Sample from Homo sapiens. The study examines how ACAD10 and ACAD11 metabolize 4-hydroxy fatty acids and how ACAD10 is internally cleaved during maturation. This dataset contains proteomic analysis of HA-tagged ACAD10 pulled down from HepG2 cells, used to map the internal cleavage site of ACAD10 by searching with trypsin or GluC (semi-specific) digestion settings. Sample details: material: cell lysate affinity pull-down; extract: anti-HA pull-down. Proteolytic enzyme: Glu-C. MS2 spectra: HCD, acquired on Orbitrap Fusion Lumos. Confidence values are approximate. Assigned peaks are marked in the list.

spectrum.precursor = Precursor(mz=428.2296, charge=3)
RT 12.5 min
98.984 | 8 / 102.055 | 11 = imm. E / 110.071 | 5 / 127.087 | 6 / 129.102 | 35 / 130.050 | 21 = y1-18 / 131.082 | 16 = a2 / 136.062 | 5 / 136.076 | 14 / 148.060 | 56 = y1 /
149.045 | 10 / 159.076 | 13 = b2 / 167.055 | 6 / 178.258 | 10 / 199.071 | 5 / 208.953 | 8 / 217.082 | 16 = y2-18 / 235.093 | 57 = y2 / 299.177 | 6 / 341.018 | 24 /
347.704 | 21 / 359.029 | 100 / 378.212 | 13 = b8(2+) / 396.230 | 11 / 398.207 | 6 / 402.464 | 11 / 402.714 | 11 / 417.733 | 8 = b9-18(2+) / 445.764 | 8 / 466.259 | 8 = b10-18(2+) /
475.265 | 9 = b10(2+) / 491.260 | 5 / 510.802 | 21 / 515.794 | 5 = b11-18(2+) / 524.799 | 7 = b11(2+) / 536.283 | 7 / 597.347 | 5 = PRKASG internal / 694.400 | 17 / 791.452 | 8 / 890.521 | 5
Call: GTPRKASGPPVSE
Reliability: highly likely
PTMs: none
Molecular formula: C54H91N17O19
Calculated mass: 1281.6677 Da
Protein: Histone H1.2 (H1-2, P16403)
Location: 30-42
Species: Homo sapiens
Residues the ladder does not order: G1-T2, P3-G8